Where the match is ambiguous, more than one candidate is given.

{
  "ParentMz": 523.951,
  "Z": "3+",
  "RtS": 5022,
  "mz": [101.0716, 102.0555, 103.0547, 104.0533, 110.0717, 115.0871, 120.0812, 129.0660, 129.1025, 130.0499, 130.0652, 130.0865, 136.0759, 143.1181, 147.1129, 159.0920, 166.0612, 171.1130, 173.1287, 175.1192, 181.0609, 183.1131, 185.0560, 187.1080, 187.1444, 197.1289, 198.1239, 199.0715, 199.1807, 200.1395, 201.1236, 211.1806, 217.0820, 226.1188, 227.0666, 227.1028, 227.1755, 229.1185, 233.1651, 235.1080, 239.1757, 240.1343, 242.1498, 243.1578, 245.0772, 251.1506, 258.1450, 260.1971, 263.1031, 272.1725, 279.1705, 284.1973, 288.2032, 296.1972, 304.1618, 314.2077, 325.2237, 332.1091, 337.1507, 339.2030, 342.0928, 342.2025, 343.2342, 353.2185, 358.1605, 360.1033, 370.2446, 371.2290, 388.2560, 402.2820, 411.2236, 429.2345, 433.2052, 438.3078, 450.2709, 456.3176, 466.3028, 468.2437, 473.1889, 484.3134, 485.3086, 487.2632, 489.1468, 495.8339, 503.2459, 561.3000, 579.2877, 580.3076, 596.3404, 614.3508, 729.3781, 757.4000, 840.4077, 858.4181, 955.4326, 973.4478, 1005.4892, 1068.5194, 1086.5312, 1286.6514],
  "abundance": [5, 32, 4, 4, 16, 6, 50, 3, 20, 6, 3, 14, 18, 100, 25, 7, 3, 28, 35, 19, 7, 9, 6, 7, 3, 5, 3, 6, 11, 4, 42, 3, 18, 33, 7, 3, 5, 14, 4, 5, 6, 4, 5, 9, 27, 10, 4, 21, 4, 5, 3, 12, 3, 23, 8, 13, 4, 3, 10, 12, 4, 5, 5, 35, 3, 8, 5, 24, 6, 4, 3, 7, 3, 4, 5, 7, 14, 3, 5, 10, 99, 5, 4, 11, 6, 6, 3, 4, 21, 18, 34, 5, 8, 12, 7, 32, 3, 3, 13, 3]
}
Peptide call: GIISLLDEDEPQLK
How sure: firm, 99%
Mods: none; Chemical formula: C69H116N16O25; Calculated monoisotopic mass: 1568.8298 Da; Explained intensity: 74%; Source protein: 26S proteasome non-ATPase regulatory subunit 1 (PSMD1, Q99460); Location: 7-20; Protein's organism: Homo sapiens; Measured neutral mass: 1568.831 Da
Fragment matches:
  147.1129 y1
  260.1971 y2
  388.2560 y3
  485.3086 y4
  243.1578 y4^2
  614.3508 y5
  729.3781 y6
  858.4181 y7
  973.4478 y8
  1086.5312 y9
  1286.6514 y11
  171.1130 b2
  284.1973 b3
  371.2290 b4
  484.3134 b5
  129.1025 y1-H2O
  130.0865 y1-NH3
  370.2446 y3-H2O
  596.3404 y5-H2O
  840.4077 y7-H2O
  955.4326 y8-H2O
  1068.5194 y9-H2O
  353.2185 b4-H2O
  466.3028 b5-H2O
  143.1181 a2
  343.2342 a4
  456.3176 a5
  173.1287 int. IS-CO
  183.1131 int. IS-H2O
  198.1239 int. PQ-CO
  199.1807 int. II-CO
  201.1236 int. IS
  217.0820 int. DE-CO
  226.1188 int. PQ
  227.0666 int. DE-H2O
  227.1028 int. EP
  227.1755 int. II
  229.1185 int. LD
  242.1498 int. QL
  245.0772 int. DE
  296.1972 int. IIS-H2O
  314.2077 int. IIS
  339.2030 int. PQL
  342.0928 int. DED-H2O
  342.2025 int. LLD
  358.1605 int. LDE
  360.1033 int. DED
  429.2345 int. SLLD
  468.2437 int. EPQL
  473.1889 int. LDED
  489.1468 int. DEDE
  101.0716 immonium Q
  102.0555 immonium E

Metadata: The sample analysed here came from Homo sapiens. Sample details: material: bladder tissue; method: LC-MS/MS, Q Exactive HF. MS/MS fragmentation: HCD.